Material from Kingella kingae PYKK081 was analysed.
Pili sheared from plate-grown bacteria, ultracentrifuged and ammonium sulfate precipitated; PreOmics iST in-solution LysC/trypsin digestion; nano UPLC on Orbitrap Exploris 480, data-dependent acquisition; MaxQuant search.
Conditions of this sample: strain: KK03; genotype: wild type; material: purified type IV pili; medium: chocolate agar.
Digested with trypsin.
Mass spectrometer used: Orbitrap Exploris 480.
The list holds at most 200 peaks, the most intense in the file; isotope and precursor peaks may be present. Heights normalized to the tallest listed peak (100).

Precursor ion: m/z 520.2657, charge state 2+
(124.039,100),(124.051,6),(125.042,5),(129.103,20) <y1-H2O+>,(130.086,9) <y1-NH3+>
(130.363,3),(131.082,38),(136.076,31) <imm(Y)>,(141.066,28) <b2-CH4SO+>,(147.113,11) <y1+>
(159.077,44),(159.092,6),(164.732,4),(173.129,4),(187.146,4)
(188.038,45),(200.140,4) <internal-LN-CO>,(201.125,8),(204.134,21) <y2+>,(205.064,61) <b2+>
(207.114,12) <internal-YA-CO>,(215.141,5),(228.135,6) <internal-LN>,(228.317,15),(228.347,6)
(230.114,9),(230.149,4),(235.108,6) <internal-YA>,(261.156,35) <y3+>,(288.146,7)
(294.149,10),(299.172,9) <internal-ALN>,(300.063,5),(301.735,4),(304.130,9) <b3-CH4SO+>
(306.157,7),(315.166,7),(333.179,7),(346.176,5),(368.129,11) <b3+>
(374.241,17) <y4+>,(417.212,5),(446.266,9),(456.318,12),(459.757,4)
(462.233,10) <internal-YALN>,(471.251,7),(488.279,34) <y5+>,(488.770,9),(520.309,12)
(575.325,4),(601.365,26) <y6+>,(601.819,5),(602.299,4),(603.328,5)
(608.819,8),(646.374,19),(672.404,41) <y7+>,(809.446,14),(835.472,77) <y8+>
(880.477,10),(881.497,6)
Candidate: GM(+15.99)YALNIGGK (0.99)
Error: +0.0 ppm; Bonds covered: 8 of 9; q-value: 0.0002; Precursor neutral mass: 1038.517 Da; Order not fixed by the main ion series: G1-M2